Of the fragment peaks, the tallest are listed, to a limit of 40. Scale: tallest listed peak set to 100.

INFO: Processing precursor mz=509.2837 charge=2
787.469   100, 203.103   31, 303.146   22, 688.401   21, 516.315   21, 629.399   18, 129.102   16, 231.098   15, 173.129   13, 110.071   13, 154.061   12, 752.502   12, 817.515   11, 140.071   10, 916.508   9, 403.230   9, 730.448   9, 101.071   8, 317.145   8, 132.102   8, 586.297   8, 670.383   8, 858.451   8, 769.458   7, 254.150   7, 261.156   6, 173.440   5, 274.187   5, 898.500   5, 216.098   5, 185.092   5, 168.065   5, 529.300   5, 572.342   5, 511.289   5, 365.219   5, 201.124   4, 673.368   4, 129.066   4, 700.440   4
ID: TEGTLLERV
Posterior probability: 99%
Alternative assignments: none
Modifications: none | Chemical formula: C43H76N12O16 | Precursor mass error: +2.6 ppm | Share of listed intensity explained: 48% | Bonds covered: 7 of 8 | From protein: DNA mismatch repair protein Msh6 (MSH6, P52701) | Measured neutral mass: 1016.553 Da | Order not shown by the fragments: R8-V9
Ion assignments: [(274.187, "y2"), (403.230, "y3"), (516.315, "y4"), (629.399, "y5"), (730.448, "y6"), (787.469, "y7"), (916.508, "y8"), (231.098, "b2"), (769.458, "y7-H2O"), (898.500, "y8-H2O"), (203.103, "a2")]

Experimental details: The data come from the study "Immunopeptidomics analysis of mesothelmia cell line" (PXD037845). The sample was obtained from Homo sapiens. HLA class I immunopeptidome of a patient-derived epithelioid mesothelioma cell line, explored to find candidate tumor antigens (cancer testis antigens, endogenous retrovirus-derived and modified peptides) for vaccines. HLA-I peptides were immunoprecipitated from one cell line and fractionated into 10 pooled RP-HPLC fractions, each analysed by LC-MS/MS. The peptides were not produced by a protease digestion step. Spectrometer: Orbitrap Fusion.